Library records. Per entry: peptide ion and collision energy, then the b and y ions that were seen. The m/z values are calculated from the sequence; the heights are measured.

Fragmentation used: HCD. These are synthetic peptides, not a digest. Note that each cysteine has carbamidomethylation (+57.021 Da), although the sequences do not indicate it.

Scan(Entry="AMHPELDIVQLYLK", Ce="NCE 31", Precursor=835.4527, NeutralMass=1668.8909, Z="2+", peakList=[(147.113, 116, "y1"), (203.085, 10, "b2"), (260.197, 155, "y2"), (340.144, 999, "b3"), (423.260, 134, "y3"), (437.197, 17, "b4"), (454.221, 32, "b8++"), (503.755, 74, "b9++"), (536.344, 74, "y4"), (566.239, 36, "b5"), (567.784, 113, "b10++"), (624.326, 53, "b11++"), (664.403, 93, "y5"), (665.884, 111, "y11++"), (679.323, 40, "b6"), (734.414, 354, "y12++"), (763.471, 77, "y6"), (794.350, 116, "b7"), (876.555, 85, "y7"), (907.434, 185, "b8"), (991.582, 64, "y8"), (1006.503, 167, "b9"), (1104.666, 74, "y9"), (1134.561, 161, "b10"), (1233.709, 83, "y10"), (1247.645, 105, "b11"), (1330.762, 885, "y11"), (1410.709, 62, "b12"), (1467.821, 11, "y12"), (1523.793, 11, "b13")])

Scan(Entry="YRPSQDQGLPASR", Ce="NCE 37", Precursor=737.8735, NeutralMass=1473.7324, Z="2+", peakList=[(175.119, 460, "y1"), (262.151, 59, "y2"), (320.172, 446, "b2"), (430.241, 370, "y4"), (466.715, 82, "b8++"), (543.325, 58, "y5"), (578.291, 178, "y11++"), (600.346, 131, "y6"), (632.315, 51, "b5"), (656.342, 69, "y12++"), (728.405, 701, "y7"), (747.342, 619, "b6"), (843.432, 157, "y8"), (875.401, 59, "b7"), (932.422, 201, "b8"), (971.490, 70, "y9"), (1045.506, 342, "b9"), (1058.522, 158, "y10"), (1155.575, 999, "y11"), (1213.596, 61, "b11"), (1300.628, 62, "b12")])

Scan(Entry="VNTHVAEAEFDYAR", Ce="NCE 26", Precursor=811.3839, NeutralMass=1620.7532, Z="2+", peakList=[(175.119, 69, "y1"), (214.119, 53, "b2"), (409.219, 218, "y3"), (452.225, 308, "b4"), (524.246, 60, "y4"), (551.294, 445, "b5"), (622.331, 147, "b6"), (654.304, 379, "y11++"), (671.315, 99, "y5"), (704.828, 427, "y12++"), (751.373, 54, "b7"), (761.850, 99, "y13++"), (800.357, 116, "y6"), (822.410, 57, "b8"), (871.394, 214, "y7"), (951.453, 58, "b9"), (1000.437, 248, "y8"), (1071.474, 999, "y9"), (1170.543, 442, "y10"), (1213.548, 68, "b11"), (1307.601, 77, "y11")])

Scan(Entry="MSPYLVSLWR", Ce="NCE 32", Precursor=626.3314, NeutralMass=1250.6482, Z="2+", peakList=[(175.119, 93, "y1"), (219.080, 163, "b2"), (316.133, 13, "b3"), (330.695, 1, "y5++"), (361.198, 92, "y2"), (468.769, 11, "y7++"), (474.282, 99, "y3"), (479.196, 31, "b4"), (517.295, 823, "y8++"), (560.811, 47, "y9++"), (561.314, 712, "y4"), (592.280, 30, "b5"), (660.383, 850, "y5"), (691.348, 8, "b6"), (773.467, 999, "y6"), (891.464, 2, "b8"), (936.530, 452, "y7"), (1033.583, 465, "y8"), (1120.615, 90, "y9")])

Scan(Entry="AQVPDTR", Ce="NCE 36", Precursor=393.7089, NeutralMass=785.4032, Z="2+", peakList=[(175.119, 110, "y1"), (200.103, 466, "b2"), (244.627, 48, "y4++"), (276.167, 999, "y2"), (299.171, 16, "b3"), (391.194, 37, "y3"), (488.246, 207, "y4"), (587.315, 107, "y5")])

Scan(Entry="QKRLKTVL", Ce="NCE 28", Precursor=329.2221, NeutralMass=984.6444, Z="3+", peakList=[(132.102, 999, "y1"), (287.202, 45, "y5++"), (427.782, 148, "b7++"), (429.300, 56, "y7++"), (526.346, 117, "b4"), (654.441, 105, "b5"), (755.489, 46, "b6")])

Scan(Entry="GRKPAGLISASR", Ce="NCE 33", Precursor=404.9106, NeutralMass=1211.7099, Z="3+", peakList=[(175.119, 104, "y1"), (210.614, 8, "y4++"), (214.130, 47, "b2"), (220.142, 2, "b4++"), (255.661, 14, "b5++"), (262.151, 51, "y2"), (267.156, 14, "y5++"), (284.172, 29, "b6++"), (333.188, 140, "y3"), (340.714, 151, "b7++"), (342.225, 73, "b3"), (352.208, 3, "y7++"), (397.256, 16, "b8++"), (420.220, 999, "y4"), (440.772, 4, "b9++"), (510.315, 70, "b5"), (533.304, 408, "y5"), (567.336, 159, "b6"), (646.388, 36, "y6"), (680.420, 210, "b7"), (703.410, 62, "y7"), (774.447, 17, "y8"), (793.504, 5, "b8")])

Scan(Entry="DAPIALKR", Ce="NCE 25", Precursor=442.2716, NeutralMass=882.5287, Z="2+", peakList=[(175.119, 16, "y1"), (187.071, 45, "b2"), (244.171, 1, "y4++"), (284.124, 28, "b3"), (300.713, 6, "y5++"), (303.214, 12, "y2"), (349.240, 999, "y6++"), (384.758, 81, "y7++"), (397.208, 8, "b4"), (416.298, 28, "y3"), (468.245, 10, "b5"), (487.335, 127, "y4"), (581.329, 3, "b6"), (600.419, 51, "y5"), (697.472, 106, "y6")])

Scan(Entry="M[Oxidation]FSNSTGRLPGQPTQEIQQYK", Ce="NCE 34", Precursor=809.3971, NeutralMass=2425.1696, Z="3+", peakList=[(147.113, 362, "y1"), (295.111, 999, "b2"), (310.176, 496, "y2"), (382.143, 222, "b3"), (438.235, 264, "y3"), (449.198, 85, "b8++"), (566.293, 341, "y4"), (567.793, 228, "y9++"), (583.218, 51, "b5"), (679.377, 347, "y5"), (808.420, 290, "y6"), (871.963, 111, "y15++"), (897.388, 89, "b8"), (922.487, 174, "y16++"), (936.479, 237, "y7"), (966.003, 145, "y17++"), (1010.472, 125, "b9"), (1023.024, 192, "y18++"), (1037.526, 232, "y8"), (1066.540, 285, "y19++"), (1134.579, 729, "y9"), (1140.074, 70, "y20++"), (1164.547, 73, "b11"), (1292.605, 174, "b12"), (1416.712, 202, "y12")])

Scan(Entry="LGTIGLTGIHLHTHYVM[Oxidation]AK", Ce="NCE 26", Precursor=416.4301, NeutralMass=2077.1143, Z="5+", peakList=[(147.113, 115, "y1"), (171.113, 110, "b2"), (272.160, 102, "b3"), (365.185, 33, "y3"), (372.527, 22, "y9+++"), (382.692, 67, "y6++"), (418.213, 182, "y10+++"), (433.215, 60, "y7++"), (442.266, 146, "b5"), (455.908, 65, "y11+++"), (464.254, 51, "y4"), (474.915, 376, "y12+++"), (508.598, 999, "y13+++"), (546.292, 56, "y14+++"), (565.300, 103, "y15+++"), (626.816, 185, "y10++"), (627.317, 230, "y5"), (683.358, 24, "y11++"), (711.869, 105, "y12++"), (762.393, 84, "y13++"), (764.376, 33, "y6"), (1002.483, 24, "y8")])

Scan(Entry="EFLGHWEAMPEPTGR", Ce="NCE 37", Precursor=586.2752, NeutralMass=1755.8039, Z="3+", peakList=[(175.119, 89, "y1"), (215.624, 71, "y4++"), (232.140, 27, "y2"), (277.118, 23, "b2"), (328.672, 88, "y6++"), (333.188, 55, "y3"), (430.241, 999, "y4"), (559.283, 98, "y5"), (584.283, 65, "b5"), (656.336, 828, "y6"), (770.362, 52, "b6"), (787.377, 34, "y7"), (858.414, 47, "y8"), (899.405, 91, "b7"), (970.442, 182, "b8"), (987.456, 26, "y9"), (1101.482, 23, "b9"), (1173.536, 31, "y10")])

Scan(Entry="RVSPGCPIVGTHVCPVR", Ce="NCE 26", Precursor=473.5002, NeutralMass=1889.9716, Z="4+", peakList=[(172.108, 25, "b3++"), (175.119, 25, "y1"), (220.634, 52, "b4++"), (249.145, 123, "b5++"), (256.177, 12, "b2"), (329.160, 46, "b6++"), (343.209, 125, "b3"), (371.240, 21, "y3"), (377.687, 43, "b7++"), (384.203, 39, "y6++"), (412.229, 452, "y11+++"), (434.727, 28, "y7++"), (463.237, 103, "y8++"), (465.573, 31, "y12+++"), (497.283, 401, "b5"), (512.771, 479, "y9++"), (531.271, 75, "y4"), (569.313, 115, "y10++"), (617.840, 999, "y11++"), (630.339, 72, "y5"), (631.327, 14, "b12++"), (657.314, 372, "b6"), (767.398, 35, "y6"), (867.451, 9, "b8"), (868.446, 11, "y7"), (925.467, 66, "y8"), (1024.536, 67, "y9")])

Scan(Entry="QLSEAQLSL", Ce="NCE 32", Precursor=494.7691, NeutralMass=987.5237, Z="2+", peakList=[(132.102, 826, "y1"), (219.134, 999, "y2"), (242.150, 186, "b2"), (329.182, 42, "b3"), (458.225, 163, "b4"), (529.262, 354, "b5"), (657.320, 452, "b6"), (770.404, 61, "b7")])